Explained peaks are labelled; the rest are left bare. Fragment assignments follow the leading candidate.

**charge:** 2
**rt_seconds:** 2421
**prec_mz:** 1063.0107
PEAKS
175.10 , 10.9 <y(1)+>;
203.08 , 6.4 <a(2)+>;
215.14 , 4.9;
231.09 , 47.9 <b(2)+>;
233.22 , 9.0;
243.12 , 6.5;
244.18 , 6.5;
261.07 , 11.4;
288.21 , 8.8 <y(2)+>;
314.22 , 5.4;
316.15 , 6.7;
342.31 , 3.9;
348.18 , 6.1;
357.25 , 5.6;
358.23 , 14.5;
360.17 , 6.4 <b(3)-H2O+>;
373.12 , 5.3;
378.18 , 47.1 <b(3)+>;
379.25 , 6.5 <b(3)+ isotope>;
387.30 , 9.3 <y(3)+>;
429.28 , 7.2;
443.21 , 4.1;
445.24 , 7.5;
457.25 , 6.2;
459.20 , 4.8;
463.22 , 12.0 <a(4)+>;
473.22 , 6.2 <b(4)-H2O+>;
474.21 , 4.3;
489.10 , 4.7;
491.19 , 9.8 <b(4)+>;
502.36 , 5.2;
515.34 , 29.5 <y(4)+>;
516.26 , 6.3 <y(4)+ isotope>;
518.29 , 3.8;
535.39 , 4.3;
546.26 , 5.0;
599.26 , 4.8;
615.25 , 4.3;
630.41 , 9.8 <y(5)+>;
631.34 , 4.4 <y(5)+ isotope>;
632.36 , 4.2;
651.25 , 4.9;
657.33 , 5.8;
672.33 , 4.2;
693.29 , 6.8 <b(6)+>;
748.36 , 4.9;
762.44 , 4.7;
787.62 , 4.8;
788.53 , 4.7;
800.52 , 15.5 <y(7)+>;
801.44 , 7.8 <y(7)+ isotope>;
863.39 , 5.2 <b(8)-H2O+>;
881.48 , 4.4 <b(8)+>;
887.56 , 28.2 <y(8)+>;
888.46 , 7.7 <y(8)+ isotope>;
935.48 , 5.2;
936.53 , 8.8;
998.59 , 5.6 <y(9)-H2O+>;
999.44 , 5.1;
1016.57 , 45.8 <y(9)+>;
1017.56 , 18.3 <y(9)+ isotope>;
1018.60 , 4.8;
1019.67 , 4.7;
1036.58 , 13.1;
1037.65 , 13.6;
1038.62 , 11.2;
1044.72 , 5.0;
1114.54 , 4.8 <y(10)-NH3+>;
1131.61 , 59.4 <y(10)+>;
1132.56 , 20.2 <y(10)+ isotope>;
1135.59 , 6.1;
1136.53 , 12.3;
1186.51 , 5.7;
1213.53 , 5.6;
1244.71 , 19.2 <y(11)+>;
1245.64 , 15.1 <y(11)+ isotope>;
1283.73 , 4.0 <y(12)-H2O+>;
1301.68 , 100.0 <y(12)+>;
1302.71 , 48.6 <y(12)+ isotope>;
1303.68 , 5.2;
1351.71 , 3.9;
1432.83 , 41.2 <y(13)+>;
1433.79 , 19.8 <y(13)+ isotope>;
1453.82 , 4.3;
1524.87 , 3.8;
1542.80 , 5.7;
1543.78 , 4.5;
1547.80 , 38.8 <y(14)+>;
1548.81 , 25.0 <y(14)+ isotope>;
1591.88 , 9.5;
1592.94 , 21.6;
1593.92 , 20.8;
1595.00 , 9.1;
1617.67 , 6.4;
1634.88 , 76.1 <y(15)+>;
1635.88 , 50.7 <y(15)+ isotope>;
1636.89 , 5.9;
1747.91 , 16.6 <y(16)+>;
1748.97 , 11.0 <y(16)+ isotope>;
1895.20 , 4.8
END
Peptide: TEFLSDMGLDESGLDQVIR (99%)
Modifications: none; Calculated mass: 2124.0045 Da; Error: +1.1 ppm; Share of listed intensity explained: 70%; Bond coverage: 16 of 18; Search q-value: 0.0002; Measured neutral mass: 2124.007 Da; Residues the ladder does not order: T1-E2, G13-L14

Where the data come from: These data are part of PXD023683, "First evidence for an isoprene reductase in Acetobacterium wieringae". Conditions of this sample: organism: enrichment culture (Acetobacterium wieringae and Comamonas sp.); material: cells; medium: H2/bicarbonate minimal medium; treatment: no isoprene; time: 10 days. Digestion of the proteins employed trypsin. Acquisition: HCD on Orbitrap Fusion Lumos. Fragment tolerance: 0.5 m/z.